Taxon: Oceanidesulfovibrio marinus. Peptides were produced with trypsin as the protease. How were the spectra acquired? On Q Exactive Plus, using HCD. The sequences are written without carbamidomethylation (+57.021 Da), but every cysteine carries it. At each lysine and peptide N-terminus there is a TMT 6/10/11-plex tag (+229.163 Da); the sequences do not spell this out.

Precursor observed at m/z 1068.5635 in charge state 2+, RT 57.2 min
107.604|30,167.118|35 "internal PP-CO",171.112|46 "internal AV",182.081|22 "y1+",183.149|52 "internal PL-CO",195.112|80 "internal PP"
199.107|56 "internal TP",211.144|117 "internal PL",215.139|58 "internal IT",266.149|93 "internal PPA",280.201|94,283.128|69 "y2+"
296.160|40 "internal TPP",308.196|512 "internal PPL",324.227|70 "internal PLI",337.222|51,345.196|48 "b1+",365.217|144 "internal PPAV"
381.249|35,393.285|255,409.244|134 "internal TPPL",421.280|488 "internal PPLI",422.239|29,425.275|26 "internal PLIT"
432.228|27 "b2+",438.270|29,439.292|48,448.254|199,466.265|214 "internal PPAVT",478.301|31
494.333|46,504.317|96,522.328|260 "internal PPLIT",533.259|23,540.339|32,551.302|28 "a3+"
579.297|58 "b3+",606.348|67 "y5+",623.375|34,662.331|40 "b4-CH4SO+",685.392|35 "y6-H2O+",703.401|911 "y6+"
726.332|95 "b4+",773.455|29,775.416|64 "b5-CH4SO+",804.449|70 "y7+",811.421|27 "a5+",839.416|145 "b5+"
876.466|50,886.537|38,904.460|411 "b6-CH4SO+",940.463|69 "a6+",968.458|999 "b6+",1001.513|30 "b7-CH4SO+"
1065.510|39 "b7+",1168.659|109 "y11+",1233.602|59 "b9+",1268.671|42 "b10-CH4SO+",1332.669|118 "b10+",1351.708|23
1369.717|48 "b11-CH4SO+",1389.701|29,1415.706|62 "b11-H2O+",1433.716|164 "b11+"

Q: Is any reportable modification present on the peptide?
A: Yes. Present: oxidation on M4.

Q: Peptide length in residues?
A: The peptide is 17 residues long.

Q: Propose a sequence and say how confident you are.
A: DSFM[+15.9949]LEPPAVTPPLITY 0.99